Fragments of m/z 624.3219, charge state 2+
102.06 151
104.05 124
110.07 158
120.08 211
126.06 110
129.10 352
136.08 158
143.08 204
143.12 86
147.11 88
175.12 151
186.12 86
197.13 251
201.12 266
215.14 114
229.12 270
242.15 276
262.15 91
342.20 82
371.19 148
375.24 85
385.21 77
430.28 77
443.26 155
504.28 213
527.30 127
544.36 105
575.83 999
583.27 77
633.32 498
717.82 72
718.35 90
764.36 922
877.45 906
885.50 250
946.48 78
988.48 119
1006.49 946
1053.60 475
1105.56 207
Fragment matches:
* 175.12 = y1+ +R
* 262.15 = y2+ +S
* 375.24 = y3+ +L
* 504.28 = y4+ +E
* 633.32 = y5+ +E
* 764.36 = y6+ +M
* 877.45 = y7+ +L
* 1006.49 = y8+ +E
* 1105.56 = y9+ +V
* 143.08 = b2+ +AA
* 242.15 = b3+ +V
* 371.19 = b4+ +E
* 988.48 = y8-H2O+
* 201.12 = int(LS)
* 229.12 = int(VE)
* 342.20 = int(VEL)
* 102.06 = Imm-E
* 104.05 = Imm-M
Sequence: AAVELMEELSR (near certain)
Molecular formula: C52H90N14O19S
Calculated mass: 1246.6227 Da
Precursor error: +5.2 ppm
Intensity explained: 57%
From protein: ATP-dependent DNA helicase RecG (SAMN02745219_02875, A0A1M6KG89)
Stretches of unproven order: none

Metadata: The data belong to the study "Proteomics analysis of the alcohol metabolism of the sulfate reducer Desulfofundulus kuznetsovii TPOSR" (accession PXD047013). Sample source (organism): Desulfofundulus sp. TPOSR. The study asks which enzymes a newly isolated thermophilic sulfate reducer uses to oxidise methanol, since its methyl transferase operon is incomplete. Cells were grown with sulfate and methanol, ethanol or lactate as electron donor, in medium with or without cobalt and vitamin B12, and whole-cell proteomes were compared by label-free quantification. Experimental condition: strain: TPOSR (DSM 110707); genome: GCF_011393055.1; material: cells; treatment: lactate (20 mM) as electron donor; time: mid-exponential phase. Enzymatic digestion was performed using trypsin. Setup: Orbitrap Exploris 480, HCD.